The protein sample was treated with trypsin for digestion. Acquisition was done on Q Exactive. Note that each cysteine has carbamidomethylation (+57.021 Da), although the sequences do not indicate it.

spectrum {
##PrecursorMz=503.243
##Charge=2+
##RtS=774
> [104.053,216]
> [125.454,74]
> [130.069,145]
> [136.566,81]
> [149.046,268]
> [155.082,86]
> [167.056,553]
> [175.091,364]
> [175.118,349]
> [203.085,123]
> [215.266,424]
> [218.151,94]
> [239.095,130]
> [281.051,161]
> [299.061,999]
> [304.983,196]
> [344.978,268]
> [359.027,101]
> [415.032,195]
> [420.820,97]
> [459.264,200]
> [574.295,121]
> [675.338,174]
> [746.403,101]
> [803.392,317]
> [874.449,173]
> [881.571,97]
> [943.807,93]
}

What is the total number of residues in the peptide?
10 amino acid residues.

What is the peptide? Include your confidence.
MAGATDNAVR, probability 99%

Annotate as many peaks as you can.
mz,ion
104.05,immonium M
175.09,a2
175.12,y1
203.09,b2
459.26,y4
574.30,y5
675.34,y6
803.39,y8
874.45,y9

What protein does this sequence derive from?
Acyl-CoA dehydrogenase (fadE8, A0A655AFW7), residues 353 to 362.

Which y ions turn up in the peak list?
y1, y4, y5, y6, y8 and y9.